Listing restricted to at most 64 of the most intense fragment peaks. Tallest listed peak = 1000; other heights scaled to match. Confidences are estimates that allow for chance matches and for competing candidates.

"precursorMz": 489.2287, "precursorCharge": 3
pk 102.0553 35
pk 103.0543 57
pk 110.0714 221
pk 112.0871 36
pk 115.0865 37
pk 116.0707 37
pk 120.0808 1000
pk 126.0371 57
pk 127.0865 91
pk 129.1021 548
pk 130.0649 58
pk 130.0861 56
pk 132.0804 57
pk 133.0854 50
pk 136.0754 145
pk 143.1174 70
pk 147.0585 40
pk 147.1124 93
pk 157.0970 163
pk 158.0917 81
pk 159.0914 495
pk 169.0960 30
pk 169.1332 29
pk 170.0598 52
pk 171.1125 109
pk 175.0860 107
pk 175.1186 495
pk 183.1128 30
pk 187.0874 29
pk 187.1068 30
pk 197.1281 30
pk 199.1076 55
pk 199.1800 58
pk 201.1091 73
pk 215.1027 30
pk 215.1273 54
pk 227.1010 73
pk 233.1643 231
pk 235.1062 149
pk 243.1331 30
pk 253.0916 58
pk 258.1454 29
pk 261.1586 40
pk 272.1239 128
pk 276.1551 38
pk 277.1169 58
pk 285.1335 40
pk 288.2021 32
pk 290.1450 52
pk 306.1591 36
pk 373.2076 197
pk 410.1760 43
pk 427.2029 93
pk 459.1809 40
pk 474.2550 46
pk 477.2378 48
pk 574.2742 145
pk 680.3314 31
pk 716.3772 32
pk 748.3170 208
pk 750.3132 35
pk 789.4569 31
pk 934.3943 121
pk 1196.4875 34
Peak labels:
immonium H	110.0714
immonium R-NH3	112.0871
immonium F	120.0808
int GV-CO	129.1021
a_2	143.1174
int GV	157.0970
y_1-NH3	158.0917
immonium W	159.0914
b_2	171.1125
y_1	175.1186
int VD-CO	187.1068
int VD	215.1027
int HD	253.0916
int GVD	272.1239
int FH	285.1335
y_2	290.1450
y_3-NH3	410.1760
y_3	427.2029
int C(+71.04)FH	459.1809
y_4	574.2742
y_5	748.3170
y_6	934.3943
y_8	1196.4875
Match: LGVDFWC(+71.04)FHDR
Conf.: good
Other possibilities: nothing close
Chemical formula: C68H92N18O17S | Precursor error: +2.3 ppm | Intensity explained: 63% | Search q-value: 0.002 | Precursor neutral mass: 1464.664 Da

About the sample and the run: Cleaved with trypsin. Ions fragmented via HCD.